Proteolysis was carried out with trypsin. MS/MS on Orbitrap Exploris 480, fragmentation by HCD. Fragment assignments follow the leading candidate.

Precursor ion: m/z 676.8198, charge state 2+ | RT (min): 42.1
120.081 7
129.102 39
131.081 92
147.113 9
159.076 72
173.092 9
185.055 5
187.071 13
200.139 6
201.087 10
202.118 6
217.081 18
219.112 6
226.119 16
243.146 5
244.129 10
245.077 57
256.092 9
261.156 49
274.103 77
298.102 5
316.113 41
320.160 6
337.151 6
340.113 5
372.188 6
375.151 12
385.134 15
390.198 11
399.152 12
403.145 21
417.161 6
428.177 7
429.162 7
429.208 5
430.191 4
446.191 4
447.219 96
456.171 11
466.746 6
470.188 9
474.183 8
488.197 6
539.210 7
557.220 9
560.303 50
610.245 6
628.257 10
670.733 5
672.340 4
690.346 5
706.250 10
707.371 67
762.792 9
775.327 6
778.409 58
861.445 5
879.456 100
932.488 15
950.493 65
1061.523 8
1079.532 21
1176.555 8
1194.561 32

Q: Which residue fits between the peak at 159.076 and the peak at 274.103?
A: Delta = 115.027; match: aspartate (D) (residue mass 115.027).

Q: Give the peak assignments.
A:
ion	m/z
y1 +K	147.113
y2 +N	261.156
y3 +E	390.198
y4 +G	447.219
y5 +I	560.303
y6 +F	707.371
y7 +A	778.409
y8 +T	879.456
y9 +A	950.493
y10 +E	1079.532
y11 +D	1194.561
b2 +SA	159.076
b3 +D	274.103
b4 +E	403.145
b5 +A	474.183
y1-H2O	129.102
y2-H2O	243.146
y2-NH3	244.129
y3-H2O	372.188
y4-H2O	429.208
y4-NH3	430.191
y6-NH3	690.346
y8-H2O	861.445
y9-H2O	932.488
y9-H2O^2+	466.746
y10-H2O	1061.523
y11-H2O	1176.555
b3-H2O	256.092
b4-H2O	385.134
b5-H2O	456.171
b6-H2O	557.220
b7-H2O	628.257
b8-H2O	775.327
a2	131.081
a4	375.151
a5	446.191
internal AT	173.092
internal AD	187.071
internal EA	201.087
internal DE-CO	217.081
internal AF	219.112
internal DE	245.077
internal ADE-H2O	298.102
internal ADE	316.113
internal TAF	320.160
internal DEAT	417.161
immonium F	120.081

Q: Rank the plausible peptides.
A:
1. SADEATAFIGENK 99%

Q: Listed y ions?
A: y1, y2, y3, y4, y5, y6, y7, y8, y9, y10 and y11.

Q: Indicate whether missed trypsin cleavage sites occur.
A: None present.